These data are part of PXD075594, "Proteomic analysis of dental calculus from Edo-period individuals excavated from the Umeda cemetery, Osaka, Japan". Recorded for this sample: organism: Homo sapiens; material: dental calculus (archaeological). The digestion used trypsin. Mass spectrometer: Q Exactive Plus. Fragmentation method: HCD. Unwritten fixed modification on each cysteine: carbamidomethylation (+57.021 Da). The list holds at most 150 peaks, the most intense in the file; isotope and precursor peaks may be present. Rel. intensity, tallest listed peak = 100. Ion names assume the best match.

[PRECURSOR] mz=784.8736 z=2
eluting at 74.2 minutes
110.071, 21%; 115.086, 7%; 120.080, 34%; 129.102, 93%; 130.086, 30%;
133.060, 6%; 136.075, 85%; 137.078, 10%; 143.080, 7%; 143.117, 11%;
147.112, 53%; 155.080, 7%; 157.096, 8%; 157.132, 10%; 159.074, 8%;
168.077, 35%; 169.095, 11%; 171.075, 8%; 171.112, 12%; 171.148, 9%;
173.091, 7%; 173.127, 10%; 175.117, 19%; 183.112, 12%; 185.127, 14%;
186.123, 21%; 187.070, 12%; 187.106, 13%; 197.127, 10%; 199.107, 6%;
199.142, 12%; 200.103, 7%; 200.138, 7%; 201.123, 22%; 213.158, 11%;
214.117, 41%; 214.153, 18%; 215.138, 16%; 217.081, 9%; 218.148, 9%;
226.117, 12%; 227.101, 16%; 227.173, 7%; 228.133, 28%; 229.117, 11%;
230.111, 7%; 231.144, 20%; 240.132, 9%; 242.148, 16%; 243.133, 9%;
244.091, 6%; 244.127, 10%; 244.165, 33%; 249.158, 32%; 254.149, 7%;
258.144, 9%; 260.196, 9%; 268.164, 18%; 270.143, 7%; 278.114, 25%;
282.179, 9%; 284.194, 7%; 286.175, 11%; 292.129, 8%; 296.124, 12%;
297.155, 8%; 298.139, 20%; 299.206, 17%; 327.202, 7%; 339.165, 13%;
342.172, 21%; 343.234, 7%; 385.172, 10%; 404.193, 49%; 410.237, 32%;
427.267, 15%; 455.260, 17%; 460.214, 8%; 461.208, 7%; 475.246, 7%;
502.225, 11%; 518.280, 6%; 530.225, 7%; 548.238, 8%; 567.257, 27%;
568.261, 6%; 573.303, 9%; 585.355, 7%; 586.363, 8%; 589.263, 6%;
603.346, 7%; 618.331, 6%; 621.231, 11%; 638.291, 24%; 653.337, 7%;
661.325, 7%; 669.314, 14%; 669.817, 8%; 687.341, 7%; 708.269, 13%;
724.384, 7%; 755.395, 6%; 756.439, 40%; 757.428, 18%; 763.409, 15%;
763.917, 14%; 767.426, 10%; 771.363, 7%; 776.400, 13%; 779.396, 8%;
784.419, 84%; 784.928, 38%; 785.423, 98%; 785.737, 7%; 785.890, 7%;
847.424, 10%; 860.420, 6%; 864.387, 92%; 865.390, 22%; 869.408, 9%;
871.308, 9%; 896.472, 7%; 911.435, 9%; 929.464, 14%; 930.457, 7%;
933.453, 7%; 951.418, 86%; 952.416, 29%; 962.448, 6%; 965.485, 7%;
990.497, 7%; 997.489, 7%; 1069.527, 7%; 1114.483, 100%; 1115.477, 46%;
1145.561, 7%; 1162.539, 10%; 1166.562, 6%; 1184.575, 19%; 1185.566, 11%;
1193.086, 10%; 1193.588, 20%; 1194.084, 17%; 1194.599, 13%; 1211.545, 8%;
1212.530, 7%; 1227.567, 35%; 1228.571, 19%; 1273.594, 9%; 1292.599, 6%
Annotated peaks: 129.102 y1-18; 130.086 y1-17; 136.075 imm Y; 137.078 imm Y isotope; 147.112 y1; 186.123 a3; 214.117 b3; 244.165 y2; 298.139 int PEA; 342.172 b4; 385.172 int SPEA; 404.193 y3; 427.267 a5; 455.260 b5; 567.257 y4; 568.261 y4 isotope; 621.231 int PEAYC; 638.291 y5; 669.314 y11-18^2+; 669.817 y11-18^2+ isotope; 687.341 b7-18; 864.387 y7; 865.390 y7 isotope; 951.418 y8; 952.416 y8 isotope; 1114.483 y9; 1115.477 y9 isotope; 1227.567 y10; 1228.571 y10 isotope
Candidate peptides: {"GGVQLYSPEAYCPK": "99%"}
PTMs: only the fixed ones
Chemical formula: C70H105N17O22S
Calculated mass: 1567.7341 Da
Precursor mass error: -0.9 ppm
Cleavages seen: 10 of 13
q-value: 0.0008
Order not shown by the fragments: G1-V3, P8-E9